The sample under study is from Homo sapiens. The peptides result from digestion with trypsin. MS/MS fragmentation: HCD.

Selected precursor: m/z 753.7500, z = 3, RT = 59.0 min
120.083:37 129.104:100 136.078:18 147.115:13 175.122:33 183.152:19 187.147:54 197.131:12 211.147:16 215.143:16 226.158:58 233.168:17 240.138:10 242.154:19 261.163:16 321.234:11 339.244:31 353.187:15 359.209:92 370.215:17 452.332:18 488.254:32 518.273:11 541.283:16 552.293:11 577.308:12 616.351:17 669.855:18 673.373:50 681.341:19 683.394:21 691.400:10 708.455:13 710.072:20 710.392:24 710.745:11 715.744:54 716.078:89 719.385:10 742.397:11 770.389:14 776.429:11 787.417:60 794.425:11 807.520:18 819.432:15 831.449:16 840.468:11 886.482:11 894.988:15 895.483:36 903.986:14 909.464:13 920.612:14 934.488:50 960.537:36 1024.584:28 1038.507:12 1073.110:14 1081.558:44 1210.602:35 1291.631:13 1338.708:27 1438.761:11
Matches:
  IPKIQQLVKEFFNGKEPSR via the M+1 peak | probable
PTMs: none | Formula: C104H168N28O28 | Monoisotopic mass: 2257.2583 Da | Matched intensity: 68% | Cleavages seen: 16 of 18 | Taxon: Homo sapiens
Fragment ions:
120.083 37 imm. F
129.104 100 ?
136.078 18 ?
147.115 13 ?
175.122 33 y1
183.152 19 a2
187.147 54 ?
197.131 12 ?
211.147 16 b2
215.143 16 ?
226.158 58 internal-PK
233.168 17 ?
240.138 10 ?
242.154 19 internal-IQ
261.163 16 ?
321.234 11 b3-H2O
339.244 31 b3
353.187 15 ?
359.209 92 y3
370.215 17 internal-IQQ
452.332 18 b4
488.254 32 y4
518.273 11 ?
541.283 16 y9^2
552.293 11 internal-KEFF
577.308 12 ?
616.351 17 y5
669.855 18 y11^2
673.373 50 y6
681.341 19 ?
683.394 21 y17^3
691.400 10 ?
708.455 13 b6
710.072 20 ?
710.392 24 ?
710.745 11 ?
715.744 54 y18^3
716.078 89 y18^3+i
719.385 10 y12^2
742.397 11 ?
770.389 14 y7-NH3
776.429 11 ?
787.417 60 y7
794.425 11 ?
807.520 18 ?
819.432 15 ?
831.449 16 y14-NH3^2
840.468 11 ?
886.482 11 ?
894.988 15 y15-H2O^2
895.483 36 y15-NH3^2
903.986 14 y15^2
909.464 13 ?
920.612 14 b8
934.488 50 y8
960.537 36 y16^2
1024.584 28 y17^2
1038.507 12 ?
1073.110 14 y18^2
1081.558 44 y9
1210.602 35 y10
1291.631 13 ?
1338.708 27 y11
1438.761 11 ?